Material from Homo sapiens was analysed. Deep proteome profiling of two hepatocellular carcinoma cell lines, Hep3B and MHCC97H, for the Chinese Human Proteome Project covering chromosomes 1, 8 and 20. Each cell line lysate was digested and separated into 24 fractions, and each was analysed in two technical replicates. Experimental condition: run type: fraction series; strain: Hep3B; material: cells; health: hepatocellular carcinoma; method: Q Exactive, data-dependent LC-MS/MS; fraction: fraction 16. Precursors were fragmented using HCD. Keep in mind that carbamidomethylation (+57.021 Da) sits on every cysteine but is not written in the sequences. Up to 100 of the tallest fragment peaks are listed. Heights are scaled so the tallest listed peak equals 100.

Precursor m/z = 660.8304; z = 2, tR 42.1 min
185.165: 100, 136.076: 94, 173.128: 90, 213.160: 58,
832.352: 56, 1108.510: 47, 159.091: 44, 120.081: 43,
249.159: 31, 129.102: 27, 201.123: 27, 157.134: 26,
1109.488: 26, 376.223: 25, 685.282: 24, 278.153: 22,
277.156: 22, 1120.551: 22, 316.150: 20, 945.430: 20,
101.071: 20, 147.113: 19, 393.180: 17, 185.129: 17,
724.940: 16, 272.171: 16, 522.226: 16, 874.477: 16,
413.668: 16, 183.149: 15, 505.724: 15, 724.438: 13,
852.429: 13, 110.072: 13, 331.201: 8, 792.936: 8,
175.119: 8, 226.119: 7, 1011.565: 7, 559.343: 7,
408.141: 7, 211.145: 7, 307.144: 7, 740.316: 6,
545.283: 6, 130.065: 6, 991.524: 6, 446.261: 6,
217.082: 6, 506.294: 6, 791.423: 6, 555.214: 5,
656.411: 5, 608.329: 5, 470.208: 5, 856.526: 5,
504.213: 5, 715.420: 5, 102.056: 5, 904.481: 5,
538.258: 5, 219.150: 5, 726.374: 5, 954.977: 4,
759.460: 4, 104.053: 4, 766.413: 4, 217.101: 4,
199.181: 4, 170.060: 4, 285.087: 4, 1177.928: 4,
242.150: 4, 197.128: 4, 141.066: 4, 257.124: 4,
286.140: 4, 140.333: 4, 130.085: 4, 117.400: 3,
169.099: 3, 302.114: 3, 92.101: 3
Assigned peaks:
| m/z | ion |
|---|---|
| 147.113 | y1 |
| 278.153 | y2 |
| 393.180 | y3 |
| 522.226 | y4 |
| 685.282 | y5 |
| 832.352 | y6 |
| 945.430 | y7 |
| 1108.510 | y8 |
| 213.160 | b2 |
| 376.223 | b3 |
| 129.102 | y1-H2O |
| 130.085 | y1-NH3 |
| 504.213 | y4-H2O |
| 185.165 | a2 |
| 249.159 | int LY-CO |
| 277.156 | int LY |
| 408.141 | int YED |
| 102.056 | E immonium |
| 104.053 | M immonium |
| 120.081 | F immonium |
| 136.076 | Y immonium |
Candidate: VLYLFYEDMK, near certain, 99%
Mods: none
Elemental formula: C64H93N11O17S
Precursor error: -0.7 ppm
Bonds covered: 8 of 9
Neutral mass: 1319.646 Da